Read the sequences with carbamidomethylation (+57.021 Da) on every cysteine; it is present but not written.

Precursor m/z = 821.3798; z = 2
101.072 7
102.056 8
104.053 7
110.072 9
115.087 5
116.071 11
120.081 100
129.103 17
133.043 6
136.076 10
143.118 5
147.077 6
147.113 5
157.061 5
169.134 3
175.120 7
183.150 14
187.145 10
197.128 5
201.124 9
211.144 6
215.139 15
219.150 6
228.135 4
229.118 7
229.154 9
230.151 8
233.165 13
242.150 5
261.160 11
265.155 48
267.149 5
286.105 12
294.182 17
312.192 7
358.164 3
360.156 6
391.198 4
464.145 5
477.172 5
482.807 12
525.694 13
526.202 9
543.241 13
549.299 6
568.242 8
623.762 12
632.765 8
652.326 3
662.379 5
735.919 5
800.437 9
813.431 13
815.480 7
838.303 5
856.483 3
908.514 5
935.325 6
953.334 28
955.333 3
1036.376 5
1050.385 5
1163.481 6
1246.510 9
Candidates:
1. SSECMKDDPITLFV - firm, 99%
Mods: only the fixed ones | Elemental formula: C70H112N16O25S2 | Precursor mass error: +1.5 ppm | Matched intensity: 61% | Bonds covered: 7 of 13 | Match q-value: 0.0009 | From protein: Neutral alpha-glucosidase AB (GANAB, Q14697) | Species: Homo sapiens | Termini: one end was not made by the enzyme
Peak identities: 120.081 -> imm. F, 265.155 -> y2, 953.334 -> b8, 294.182 -> int PIT-H2O, 215.139 -> int IT, 183.150 -> int PI-CO, 525.694 -> b9++, 233.165 -> int LF-CO, 623.762 -> b11-H2O++, 286.105 -> b3-H2O, 261.160 -> int LF, 187.145 -> int IT-CO, 1246.510 -> b11-H2O, 102.056 -> imm. E, 632.765 -> b11++, 104.053 -> imm. M, 312.192 -> int PIT, 935.325 -> b8-H2O, 1163.481 -> b10, 133.043 -> imm. C(cam), 211.144 -> int PI, 147.077 -> a2, 1050.385 -> b9, 838.303 -> b7, 197.128 -> int IT-H2O, 464.145 -> b4, 477.172 -> b8++, 157.061 -> b2-H2O

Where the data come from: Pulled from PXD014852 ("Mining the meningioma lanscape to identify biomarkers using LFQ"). The sample was taken from Homo sapiens. Snap-frozen tissue washed in PBS, lysed in 8 M urea with sonication, trypsin digested, C18 cleanup; 1 µg peptides on nano-LC Q Exactive, 240 min gradient, label-free DDA. Experimental condition: material: brain tumor tissue; clinical group: meningioma. Enzyme: trypsin. Measured on Q Exactive (HCD).